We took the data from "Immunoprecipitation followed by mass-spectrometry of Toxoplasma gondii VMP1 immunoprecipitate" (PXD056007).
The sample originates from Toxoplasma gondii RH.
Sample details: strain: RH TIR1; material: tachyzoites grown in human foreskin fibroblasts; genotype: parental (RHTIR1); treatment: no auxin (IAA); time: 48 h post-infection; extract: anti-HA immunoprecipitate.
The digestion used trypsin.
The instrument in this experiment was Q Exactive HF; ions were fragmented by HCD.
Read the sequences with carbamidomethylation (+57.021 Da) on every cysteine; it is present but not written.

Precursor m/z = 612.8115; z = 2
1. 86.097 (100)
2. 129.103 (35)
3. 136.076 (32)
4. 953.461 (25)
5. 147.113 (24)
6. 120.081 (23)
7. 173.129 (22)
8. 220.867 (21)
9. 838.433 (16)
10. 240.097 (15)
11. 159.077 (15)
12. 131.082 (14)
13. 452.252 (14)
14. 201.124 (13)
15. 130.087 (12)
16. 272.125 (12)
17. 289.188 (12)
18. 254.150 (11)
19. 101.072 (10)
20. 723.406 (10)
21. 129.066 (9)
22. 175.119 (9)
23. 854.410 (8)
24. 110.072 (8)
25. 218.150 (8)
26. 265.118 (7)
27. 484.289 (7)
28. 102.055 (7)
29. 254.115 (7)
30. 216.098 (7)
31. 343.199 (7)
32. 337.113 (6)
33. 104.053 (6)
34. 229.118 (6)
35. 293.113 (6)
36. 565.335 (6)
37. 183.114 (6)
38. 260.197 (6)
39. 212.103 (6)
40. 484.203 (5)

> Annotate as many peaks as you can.
y1 +K: 147.11
y2 +A: 218.15
y3 +A: 289.19
y4 +Y: 452.25
y5 +L: 565.34
y7 +GT: 723.41
y8 +D: 838.43
y9 +D: 953.46
b2 +AS: 159.08
y1-H2O: 129.10
y1-NH3: 130.09
y2-NH3: 201.12
b3-H2O: 254.15
b5-H2O: 484.20
a2: 131.08
int LD: 229.12
L/I immonium: 86.10
Y immonium: 136.08

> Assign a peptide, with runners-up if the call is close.
ASLDDGTLYAAK - very high

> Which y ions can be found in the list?
y1, y2, y3, y4, y5, y7, y8 and y9.

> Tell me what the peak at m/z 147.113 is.
The peak at m/z 147.113 is the ion y1, which here means the last residue (K), charge 1+.

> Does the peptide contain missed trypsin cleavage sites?
None were missed.